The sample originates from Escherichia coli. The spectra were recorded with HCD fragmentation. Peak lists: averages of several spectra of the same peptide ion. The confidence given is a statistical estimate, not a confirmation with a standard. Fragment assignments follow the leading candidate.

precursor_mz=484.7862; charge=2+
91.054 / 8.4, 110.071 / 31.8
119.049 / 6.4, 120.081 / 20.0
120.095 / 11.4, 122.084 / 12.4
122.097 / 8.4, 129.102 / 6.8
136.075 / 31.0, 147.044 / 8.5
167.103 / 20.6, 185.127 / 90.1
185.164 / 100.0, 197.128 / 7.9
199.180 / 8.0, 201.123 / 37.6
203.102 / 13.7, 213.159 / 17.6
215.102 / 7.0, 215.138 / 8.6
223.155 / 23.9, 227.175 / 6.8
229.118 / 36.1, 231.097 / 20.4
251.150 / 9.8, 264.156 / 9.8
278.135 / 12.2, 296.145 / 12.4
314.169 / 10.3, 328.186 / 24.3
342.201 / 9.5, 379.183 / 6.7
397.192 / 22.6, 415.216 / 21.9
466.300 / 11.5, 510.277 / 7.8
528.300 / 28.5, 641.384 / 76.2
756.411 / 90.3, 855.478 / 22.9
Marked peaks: [(185.13, "y1"), (185.16, "a2"), (197.13, "internal LT-H2O"), (199.18, "internal LL-CO"), (201.12, "internal DL-CO"), (203.10, "internal TE-CO"), (213.16, "b2"), (215.10, "internal VD"), (215.14, "internal LT"), (227.18, "internal LL"), (229.12, "internal DL"), (231.10, "internal TE"), (314.17, "y2"), (328.19, "b3"), (342.20, "internal DLL"), (415.22, "y3"), (528.30, "y4"), (641.38, "y5"), (756.41, "y6"), (855.48, "y7")]
Likeliest peptide: IVDLLTER(+10.01) (0.99)
PTMs: a heavy SILAC label on R8; Calculated mass: 967.5578 Da; Explained intensity: 69%; Bond coverage: 7 of 7; From protein: Adenylosuccinate synthetase (purA, P0A7D4); Protein's organism: Escherichia coli